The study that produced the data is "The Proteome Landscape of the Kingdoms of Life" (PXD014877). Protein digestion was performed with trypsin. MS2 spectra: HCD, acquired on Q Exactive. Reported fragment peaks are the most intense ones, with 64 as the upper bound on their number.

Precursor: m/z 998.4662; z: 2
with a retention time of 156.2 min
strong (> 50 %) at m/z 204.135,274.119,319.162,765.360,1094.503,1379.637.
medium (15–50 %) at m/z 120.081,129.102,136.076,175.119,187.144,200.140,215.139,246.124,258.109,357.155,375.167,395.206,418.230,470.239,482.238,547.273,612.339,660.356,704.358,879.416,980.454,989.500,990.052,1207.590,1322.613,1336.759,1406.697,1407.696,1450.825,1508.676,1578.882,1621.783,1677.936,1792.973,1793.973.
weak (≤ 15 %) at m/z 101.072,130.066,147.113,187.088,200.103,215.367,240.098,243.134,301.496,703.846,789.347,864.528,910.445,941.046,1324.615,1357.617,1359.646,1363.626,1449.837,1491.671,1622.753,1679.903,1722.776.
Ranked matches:
  SWTLEGDINTNPWSGYR [secure, 99%]
Modified residues: none
Elemental formula: C89H126N24O29
Precursor error: +2.8 ppm
Backbone bonds with an ion: 13 of 16
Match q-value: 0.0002
Protein: Methionine aminopeptidase 1 (METAP1, Q5ZIM5)
Residues: 66-82
Species: Gallus gallus
Specificity: one end was not made by the enzyme
Order not fixed by the main ion series: S1-W2, P12-W13, G15-Y16
Fragment annotation: {"765.360": "y(6)", "1379.637": "y(12)", "1094.503": "y(9)", "274.119": "b(2)", "375.167": "b(3)", "1508.676": "y(13)", "980.454": "y(8)", "1207.590": "y(10)", "357.155": "b(3)-H2O", "879.416": "y(7)", "246.124": "a(2)", "482.238": "y(4)", "395.206": "y(3)", "175.119": "y(1)", "215.139": "TL internal", "1322.613": "y(11)", "470.239": "b(4)-H2O", "187.144": "TL-CO internal", "136.076": "imm Y", "1621.783": "y(14)", "789.347": "b(7)", "1491.671": "y(13)-NH3", "243.134": "LE internal"}